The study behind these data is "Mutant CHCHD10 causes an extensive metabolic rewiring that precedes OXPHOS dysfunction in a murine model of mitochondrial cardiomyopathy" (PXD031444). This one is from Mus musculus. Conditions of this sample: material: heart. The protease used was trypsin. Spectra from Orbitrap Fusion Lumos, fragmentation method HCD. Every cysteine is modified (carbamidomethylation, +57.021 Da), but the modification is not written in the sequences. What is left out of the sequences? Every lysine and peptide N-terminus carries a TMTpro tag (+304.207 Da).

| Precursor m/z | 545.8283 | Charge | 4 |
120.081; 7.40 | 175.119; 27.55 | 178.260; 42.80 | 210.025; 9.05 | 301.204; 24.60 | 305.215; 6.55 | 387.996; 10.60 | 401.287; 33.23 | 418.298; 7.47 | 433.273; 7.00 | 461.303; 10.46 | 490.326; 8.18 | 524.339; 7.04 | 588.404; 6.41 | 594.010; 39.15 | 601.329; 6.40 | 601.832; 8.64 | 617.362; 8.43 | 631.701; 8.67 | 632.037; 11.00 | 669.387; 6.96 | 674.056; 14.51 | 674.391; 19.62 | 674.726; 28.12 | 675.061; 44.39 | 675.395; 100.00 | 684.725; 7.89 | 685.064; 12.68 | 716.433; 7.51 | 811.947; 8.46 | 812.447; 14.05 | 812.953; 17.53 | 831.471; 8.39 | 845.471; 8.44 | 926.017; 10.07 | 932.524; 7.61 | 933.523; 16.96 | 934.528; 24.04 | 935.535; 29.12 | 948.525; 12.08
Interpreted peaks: b10 3+ 594.010, y3 401.287, y1 175.119, b11 3+ isotope 632.037, b11 3+ 631.701, y10 2+ isotope 601.832, y7 845.471, y5 617.362, b3 2+ 490.326, y6 716.433, b1 418.298, intact tag 305.215, y10 2+ 601.329
Candidate peptides:
1) LKEAEREVTDLLR: 0.99
Mods: only the fixed ones
Formula: C83[13C]14H168N22[15N]4O29
Matched intensity: 26%
Bonds covered: 8 of 12
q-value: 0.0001
Protein: Laminin subunit gamma-1 (Lamc1, P02468)
Position in protein: 1073-1085
Organism: Mus musculus
Measured neutral mass: 2179.284 Da